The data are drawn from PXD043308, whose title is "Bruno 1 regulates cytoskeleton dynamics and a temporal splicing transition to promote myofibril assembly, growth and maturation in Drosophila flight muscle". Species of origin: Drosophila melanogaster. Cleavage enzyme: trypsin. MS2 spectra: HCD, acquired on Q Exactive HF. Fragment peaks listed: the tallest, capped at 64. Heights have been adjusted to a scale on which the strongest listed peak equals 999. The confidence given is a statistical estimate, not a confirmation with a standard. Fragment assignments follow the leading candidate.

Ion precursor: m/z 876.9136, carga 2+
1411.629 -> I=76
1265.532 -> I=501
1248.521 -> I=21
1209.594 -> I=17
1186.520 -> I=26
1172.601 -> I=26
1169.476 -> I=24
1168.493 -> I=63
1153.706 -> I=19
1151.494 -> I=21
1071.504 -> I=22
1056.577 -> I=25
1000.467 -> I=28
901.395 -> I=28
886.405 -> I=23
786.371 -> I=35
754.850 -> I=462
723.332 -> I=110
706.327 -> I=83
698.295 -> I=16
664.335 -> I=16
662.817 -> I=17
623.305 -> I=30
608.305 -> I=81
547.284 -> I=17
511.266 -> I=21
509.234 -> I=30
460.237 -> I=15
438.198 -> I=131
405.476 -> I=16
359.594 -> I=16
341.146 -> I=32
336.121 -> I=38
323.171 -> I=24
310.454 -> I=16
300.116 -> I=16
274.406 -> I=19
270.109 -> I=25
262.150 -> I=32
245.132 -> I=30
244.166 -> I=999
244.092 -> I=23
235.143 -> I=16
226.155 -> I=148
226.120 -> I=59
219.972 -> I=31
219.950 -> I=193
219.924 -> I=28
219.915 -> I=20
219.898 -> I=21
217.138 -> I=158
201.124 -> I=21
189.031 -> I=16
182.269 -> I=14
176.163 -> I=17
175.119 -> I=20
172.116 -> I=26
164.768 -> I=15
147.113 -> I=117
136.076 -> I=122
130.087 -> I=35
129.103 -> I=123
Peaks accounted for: [(129.103, "y1-H2O+"), (130.087, "y1-NH3+"), (136.076, "imm Y"), (147.113, "y1+"), (217.138, "a2+"), (226.120, "internal PQ"), (226.155, "y2-H2O+"), (244.092, "internal QD"), (244.166, "y2+"), (245.132, "b2+"), (323.171, "internal PPQ"), (341.146, "internal PQD"), (438.198, "internal PPQD"), (460.237, "y4+"), (509.234, "internal PPQDA"), (608.305, "internal PPQDAV"), (623.305, "y5+"), (706.327, "y12++"), (754.850, "y13++"), (786.371, "y6+"), (901.395, "y7+"), (1000.467, "y8+"), (1071.504, "y9+"), (1186.520, "y10+"), (1411.629, "y12+")]
Best candidate: MLPPQDAVDYYTDPK
Confidence in the match: very strong, 99%
Modified residues: none; Formula: C79H117N17O26S; Monoisotopic mass: 1751.8076 Da; Precursor mass error: +2.9 ppm; Share of listed intensity explained: 65%; Cleavages seen: 11 of 14; Taxon: Drosophila melanogaster